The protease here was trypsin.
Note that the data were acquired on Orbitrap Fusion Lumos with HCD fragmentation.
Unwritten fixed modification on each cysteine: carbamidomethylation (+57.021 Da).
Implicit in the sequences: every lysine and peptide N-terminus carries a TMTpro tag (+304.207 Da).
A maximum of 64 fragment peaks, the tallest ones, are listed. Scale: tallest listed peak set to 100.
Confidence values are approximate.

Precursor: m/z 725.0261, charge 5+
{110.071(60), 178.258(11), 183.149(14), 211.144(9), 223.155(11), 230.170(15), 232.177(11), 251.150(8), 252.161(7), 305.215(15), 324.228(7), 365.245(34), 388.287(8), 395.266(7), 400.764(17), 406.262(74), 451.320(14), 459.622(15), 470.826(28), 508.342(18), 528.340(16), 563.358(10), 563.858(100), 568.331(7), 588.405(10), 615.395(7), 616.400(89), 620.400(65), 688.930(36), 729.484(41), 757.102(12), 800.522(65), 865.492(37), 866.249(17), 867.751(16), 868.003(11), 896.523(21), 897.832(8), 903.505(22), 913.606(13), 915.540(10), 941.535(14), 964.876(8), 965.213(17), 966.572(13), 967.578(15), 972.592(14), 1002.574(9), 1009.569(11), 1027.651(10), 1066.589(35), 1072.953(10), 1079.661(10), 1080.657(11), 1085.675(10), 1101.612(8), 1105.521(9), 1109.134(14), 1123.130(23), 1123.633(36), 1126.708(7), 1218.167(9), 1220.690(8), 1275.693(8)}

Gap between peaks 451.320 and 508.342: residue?
Here the gap is 57.022, a match for glycine (G) with its residue mass of 57.021.

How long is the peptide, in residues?
The peptide is 25 residues long.

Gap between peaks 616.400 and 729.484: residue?
Observed difference: 113.084. Matching residue: leucine or isoleucine (L/I). Residue mass: 113.084.

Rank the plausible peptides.
TPILAINPIDRPGEPENLHIADKGK, very strong

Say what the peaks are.
110.071 immonium H, 183.149 internal-PI-CO, 211.144 internal-PI, 223.155 internal-LH-CO, 251.150 internal-LH, 305.215 whole tag, 324.228 internal-PIL, 395.266 internal-PILA, 406.262 b1, 451.320 y1, 459.622 y7(3+), 470.826 y3(2+), 508.342 y2, 528.340 y4(2+), 563.858 y5(2+), 588.405 a3, 616.400 b3, 620.400 y6(2+), 688.930 y7(2+), 729.484 b4, 757.102 y15(3+), 800.522 b5, 865.492 y18(3+), 896.523 b14(2+), 903.505 y19(3+), 913.606 b6, 915.540 y11(2+), 964.876 y21(3+), 965.213 y21(3+) iso1, 1002.574 y22(3+), 1009.569 b16(2+), 1027.651 b7, 1066.589 b17(2+), 1123.130 b18(2+), 1123.633 b18(2+) iso1, 1126.708 y5

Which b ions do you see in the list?
b1, b3, b4, b5, b6, b7, b14, b16, b17 and b18.

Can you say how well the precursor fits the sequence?
The expected m/z is 725.0247, making the error +1.9 ppm.

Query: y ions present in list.
y1, y2, y3, y4, y5, y6, y7, y11, y15, y18, y19, y21 and y22.